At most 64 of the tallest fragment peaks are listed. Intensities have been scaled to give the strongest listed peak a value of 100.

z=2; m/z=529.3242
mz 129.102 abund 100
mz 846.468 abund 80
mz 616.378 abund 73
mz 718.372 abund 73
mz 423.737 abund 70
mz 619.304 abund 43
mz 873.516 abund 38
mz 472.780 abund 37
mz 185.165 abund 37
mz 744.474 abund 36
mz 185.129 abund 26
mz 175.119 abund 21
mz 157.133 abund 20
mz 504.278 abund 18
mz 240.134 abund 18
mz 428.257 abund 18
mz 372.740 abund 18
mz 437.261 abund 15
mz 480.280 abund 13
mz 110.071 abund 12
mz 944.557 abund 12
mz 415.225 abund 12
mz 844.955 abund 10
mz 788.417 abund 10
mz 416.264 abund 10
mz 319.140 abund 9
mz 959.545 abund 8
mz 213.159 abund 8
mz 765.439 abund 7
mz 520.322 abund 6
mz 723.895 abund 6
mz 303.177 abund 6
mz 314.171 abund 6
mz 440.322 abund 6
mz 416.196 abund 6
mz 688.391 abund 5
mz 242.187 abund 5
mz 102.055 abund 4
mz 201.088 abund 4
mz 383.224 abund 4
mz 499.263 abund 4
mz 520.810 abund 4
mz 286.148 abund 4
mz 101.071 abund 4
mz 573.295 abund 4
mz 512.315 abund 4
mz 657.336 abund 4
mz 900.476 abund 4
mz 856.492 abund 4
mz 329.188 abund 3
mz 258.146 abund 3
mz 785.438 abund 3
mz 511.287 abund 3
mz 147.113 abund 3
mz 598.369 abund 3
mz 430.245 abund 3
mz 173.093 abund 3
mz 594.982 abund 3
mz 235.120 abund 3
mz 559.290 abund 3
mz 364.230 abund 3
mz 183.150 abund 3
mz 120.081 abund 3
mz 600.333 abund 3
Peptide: LAEKSLLQR 99%
PTMs: none
Chemical formula: C46H84N14O14
Cleavages seen: 7 of 8
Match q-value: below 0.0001
Source protein: Transcriptional regulator, MarR family with acetyltransferase activity (Amuc_0834, B2UQD2)
Protein positions: 144-152
Stretches of unproven order: S5-L6
Labelled peaks: 175.119 y1, 303.177 y2, 416.264 y3, 616.378 y5, 744.474 y6, 372.740 y6²⁺, 873.516 y7, 437.261 y7²⁺, 944.557 y8, 472.780 y8²⁺, 185.129 b2, 314.171 b3, 286.148 y2-NH3, 512.315 y4-NH3, 598.369 y5-H2O, 364.230 y6-NH3²⁺, 856.492 y7-NH3, 428.257 y7-H2O²⁺, 511.287 b5-H2O, 157.133 a2, 520.322 p-H2O²⁺, 520.810 p-NH3²⁺, 101.071 immonium Q, 102.055 immonium E
Likely also present: VIKVDSIER [z=2] - 213.159 b2, 440.322 b4, 504.278 y4, 619.304 y5, 718.372 y6, 846.468 y7

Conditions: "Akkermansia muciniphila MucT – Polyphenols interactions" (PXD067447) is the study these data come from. Organism of origin: Akkermansia muciniphila ATCC BAA-835. The sample: strain: MucT (ATCC BAA-835); material: cells; medium: basal medium; treatment: vehicle control; time: 12 h. Protease used: trypsin. Recorded with HCD fragmentation (instrument: Orbitrap Exploris 480).